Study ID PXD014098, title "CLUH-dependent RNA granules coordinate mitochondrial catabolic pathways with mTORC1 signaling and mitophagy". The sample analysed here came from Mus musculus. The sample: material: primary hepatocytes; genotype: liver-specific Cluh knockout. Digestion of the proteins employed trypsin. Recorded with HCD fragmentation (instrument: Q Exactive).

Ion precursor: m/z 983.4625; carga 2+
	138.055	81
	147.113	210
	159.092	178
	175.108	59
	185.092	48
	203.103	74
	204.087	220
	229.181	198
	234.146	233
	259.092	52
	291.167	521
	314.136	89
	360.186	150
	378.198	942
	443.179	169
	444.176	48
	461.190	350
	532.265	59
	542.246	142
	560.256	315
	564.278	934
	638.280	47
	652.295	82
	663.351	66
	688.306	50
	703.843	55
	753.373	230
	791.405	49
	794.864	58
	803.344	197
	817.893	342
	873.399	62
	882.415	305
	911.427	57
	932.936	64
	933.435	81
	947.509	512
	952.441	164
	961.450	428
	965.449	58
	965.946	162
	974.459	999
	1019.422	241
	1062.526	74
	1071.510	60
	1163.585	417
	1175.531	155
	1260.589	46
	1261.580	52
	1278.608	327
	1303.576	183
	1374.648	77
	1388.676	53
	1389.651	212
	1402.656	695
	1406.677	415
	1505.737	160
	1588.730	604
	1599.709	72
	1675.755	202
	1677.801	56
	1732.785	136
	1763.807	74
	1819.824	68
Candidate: TTEEVQDTDRQVWSGSK 99%
Modifications: none
Theoretical neutral mass: 1964.9076 Da
Precursor mass error: +1.5 ppm
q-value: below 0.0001
From protein: Protein OS-9 (Os9, Q8K2C7)
Species: Mus musculus
Neutral mass: 1964.910 Da
Fragment annotation: 147.113 y1 | 159.092 immonium W | 175.108 a2 | 185.092 b2-H2O | 203.103 b2 | 234.146 y2 | 259.092 int(EE) | 291.167 y3 | 314.136 b3-H2O | 360.186 y4-H2O | 378.198 y4 | 443.179 b4-H2O | 461.190 b4 | 532.265 a5 | 542.246 b5-H2O | 560.256 b5 | 564.278 y5 | 652.295 b11++ | 663.351 y6 | 688.306 b6 | 703.843 y12++ | 753.373 y13++ | 791.405 y7 | 794.864 b13++ | 803.344 b7 | 817.893 y14++ | 873.399 y15-H2O++ | 882.415 y15++ | 932.936 y16++ | 933.435 y16++ isotope | 947.509 y8 | 974.459 parent-H2O++ | 1019.422 b9 | 1062.526 y9 | 1163.585 y10 | 1175.531 b10 | 1260.589 y11-H2O | 1261.580 y11-NH3 | 1278.608 y11 | 1303.576 b11 | 1374.648 a12 | 1388.676 y12-H2O | 1389.651 y12-NH3 | 1402.656 b12 | 1406.677 y12 | 1505.737 y13 | 1588.730 b13 | 1675.755 b14 | 1732.785 b15 | 1763.807 y15 | 1819.824 b16